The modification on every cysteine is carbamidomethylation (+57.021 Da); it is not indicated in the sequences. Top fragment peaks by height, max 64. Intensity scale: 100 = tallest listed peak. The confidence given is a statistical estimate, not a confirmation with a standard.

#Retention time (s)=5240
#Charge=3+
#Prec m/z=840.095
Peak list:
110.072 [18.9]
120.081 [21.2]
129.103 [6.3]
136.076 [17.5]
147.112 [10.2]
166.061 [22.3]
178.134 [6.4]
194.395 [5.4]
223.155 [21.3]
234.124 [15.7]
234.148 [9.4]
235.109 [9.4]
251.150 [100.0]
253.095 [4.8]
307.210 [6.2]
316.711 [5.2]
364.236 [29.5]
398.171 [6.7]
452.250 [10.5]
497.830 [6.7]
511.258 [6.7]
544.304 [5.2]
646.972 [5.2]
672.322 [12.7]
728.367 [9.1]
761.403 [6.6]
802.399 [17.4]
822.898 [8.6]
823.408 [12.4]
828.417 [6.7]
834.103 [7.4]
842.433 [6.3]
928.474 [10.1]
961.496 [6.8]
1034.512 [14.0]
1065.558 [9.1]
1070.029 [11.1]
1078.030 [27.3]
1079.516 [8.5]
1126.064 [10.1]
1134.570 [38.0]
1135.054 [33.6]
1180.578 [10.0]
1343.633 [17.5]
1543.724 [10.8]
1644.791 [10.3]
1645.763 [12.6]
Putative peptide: LHLSFYLTSIYDHSIFEAFSK (prob. 65%); IHLSFYLTSIYDHSIFEAFSK (prob. 30%)
Observed mass: 2517.263 Da
Peak annotations for the first candidate: 110.07 is Imm-H; 120.08 is Imm-F; 129.10 is y1-H2O; 136.08 is Imm-Y; 147.11 is y1; 223.16 is a2; 234.15 is y2; 235.11 is SF internal; 251.15 is b2; 253.10 is DH internal; 364.24 is b3; 398.17 is SFY internal; 452.25 is y4; 511.26 is LSFY internal; 672.32 is y11 2+; 728.37 is y6; 761.40 is b6; 802.40 is y20 3+; 822.90 is y14 2+; 834.10 is precursor-H2O 3+; 928.47 is y8; 1034.51 is y17 2+; 1078.03 is y18 2+; 1126.06 is y19-NH3 2+; 1134.57 is y19 2+; 1180.58 is y10; 1343.63 is y11; 1543.72 is y13; 1644.79 is y14

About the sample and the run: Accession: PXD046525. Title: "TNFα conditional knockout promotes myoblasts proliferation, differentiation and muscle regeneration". Origin (species): Mus musculus. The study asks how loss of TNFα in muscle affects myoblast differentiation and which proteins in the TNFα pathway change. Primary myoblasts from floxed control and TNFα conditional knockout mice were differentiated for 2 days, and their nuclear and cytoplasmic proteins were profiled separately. Sample details: material: primary myoblasts; genotype: floxed control (Tnf flox); time: 2 days differentiation; extract: cytoplasmic protein fraction. Digestion: trypsin. Which instrument and fragmentation? Orbitrap Exploris 480 and HCD.